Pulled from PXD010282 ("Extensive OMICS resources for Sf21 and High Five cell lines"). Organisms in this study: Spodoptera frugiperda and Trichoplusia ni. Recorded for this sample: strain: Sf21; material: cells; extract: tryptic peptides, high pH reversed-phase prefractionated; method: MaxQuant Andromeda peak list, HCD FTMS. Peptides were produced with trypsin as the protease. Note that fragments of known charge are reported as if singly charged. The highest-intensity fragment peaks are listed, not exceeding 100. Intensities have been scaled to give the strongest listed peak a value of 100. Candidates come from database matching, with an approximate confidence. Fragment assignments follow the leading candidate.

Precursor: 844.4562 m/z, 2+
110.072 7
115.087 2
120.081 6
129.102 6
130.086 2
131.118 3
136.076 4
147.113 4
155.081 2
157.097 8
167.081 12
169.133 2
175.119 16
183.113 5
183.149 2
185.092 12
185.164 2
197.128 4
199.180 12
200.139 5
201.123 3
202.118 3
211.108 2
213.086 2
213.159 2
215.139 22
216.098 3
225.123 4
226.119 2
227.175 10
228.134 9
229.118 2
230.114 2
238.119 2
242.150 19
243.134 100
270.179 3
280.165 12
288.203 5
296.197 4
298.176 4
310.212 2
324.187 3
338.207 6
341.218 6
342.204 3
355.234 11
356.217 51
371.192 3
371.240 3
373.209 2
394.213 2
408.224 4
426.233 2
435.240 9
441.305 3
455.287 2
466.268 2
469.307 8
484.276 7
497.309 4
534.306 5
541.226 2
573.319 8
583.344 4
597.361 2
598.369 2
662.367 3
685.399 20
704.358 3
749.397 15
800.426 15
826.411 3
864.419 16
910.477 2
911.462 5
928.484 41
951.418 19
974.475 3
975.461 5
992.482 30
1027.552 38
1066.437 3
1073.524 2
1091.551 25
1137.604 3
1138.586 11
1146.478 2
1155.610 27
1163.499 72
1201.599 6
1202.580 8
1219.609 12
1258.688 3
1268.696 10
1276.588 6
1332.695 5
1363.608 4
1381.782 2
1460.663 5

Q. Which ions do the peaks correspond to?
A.
m/z 175.12: y1
m/z 288.20: y2
m/z 435.24: y3
m/z 534.31: y4
m/z 662.37: y5
m/z 749.40: y6
m/z 864.42: y7
m/z 992.48: y8
m/z 1091.55: y9
m/z 1219.61: y10
m/z 1332.70: y11
m/z 243.13: b2
m/z 356.22: b3
m/z 597.36: b5
m/z 371.24: y3-CH4SO
m/z 598.37: y5-CH4SO
m/z 685.40: y6-CH4SO
m/z 800.43: y7-CH4SO
m/z 928.48: y8-CH4SO
m/z 974.48: y8-H2O
m/z 975.46: y8-NH3
m/z 1027.55: y9-CH4SO
m/z 1155.61: y10-CH4SO
m/z 1201.60: y10-H2O
m/z 1202.58: y10-NH3
m/z 1268.70: y11-CH4SO
m/z 1381.78: y12-CH4SO
m/z 225.12: b2-H2O
m/z 338.21: b3-H2O
m/z 215.14: a2
m/z 341.22: int. LQV
m/z 355.23: int. LLQ
m/z 484.28: int. ELLQ

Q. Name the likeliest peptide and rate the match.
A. IELLQVQDSQVM[+15.9949]IR [high, 99%]

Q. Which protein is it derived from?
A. ER membrane protein complex subunit 3 (LOC118264349, A0A2H1VPR0, Spodoptera frugiperda), residues 42 to 55; it is shared, with other genes numbering 1.